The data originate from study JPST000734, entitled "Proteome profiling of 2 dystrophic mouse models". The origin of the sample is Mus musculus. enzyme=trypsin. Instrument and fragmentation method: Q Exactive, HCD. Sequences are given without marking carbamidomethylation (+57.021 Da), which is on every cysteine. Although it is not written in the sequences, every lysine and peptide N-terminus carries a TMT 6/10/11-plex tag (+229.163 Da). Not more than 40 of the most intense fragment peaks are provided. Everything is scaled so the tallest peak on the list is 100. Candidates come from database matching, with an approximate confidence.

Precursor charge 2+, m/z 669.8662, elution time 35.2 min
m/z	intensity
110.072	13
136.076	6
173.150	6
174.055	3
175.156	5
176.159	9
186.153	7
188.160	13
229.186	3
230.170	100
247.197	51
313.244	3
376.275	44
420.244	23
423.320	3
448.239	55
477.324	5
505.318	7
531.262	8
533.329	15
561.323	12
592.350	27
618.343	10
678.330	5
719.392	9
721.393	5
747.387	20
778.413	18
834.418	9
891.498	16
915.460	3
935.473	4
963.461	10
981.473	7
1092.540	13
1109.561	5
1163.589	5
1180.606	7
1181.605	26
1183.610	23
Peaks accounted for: 376.275 y1+ +K, 505.318 y2+ +E, 592.350 y3+ +S, 721.393 y4+ +E, 778.413 y5+ +G, 891.498 y6+ +L, 448.239 b1+ +W(+31.99), 561.323 b2+ +L, 618.343 b3+ +G, 747.387 b4+ +E, 834.418 b5+ +S, 963.461 b6+ +E, 420.244 a1+, 533.329 a2+, 719.392 a4+, 230.170 cleaved tag
Peptide: W(+31.99)LGESEK, highly likely
Mods: dioxidation on W1
Calculated monoisotopic mass: 1337.7233 Da
Precursor error: -4.1 ppm
Explained intensity: 62%
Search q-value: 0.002
Precursor neutral mass: 1337.718 Da
Order taken from the database: none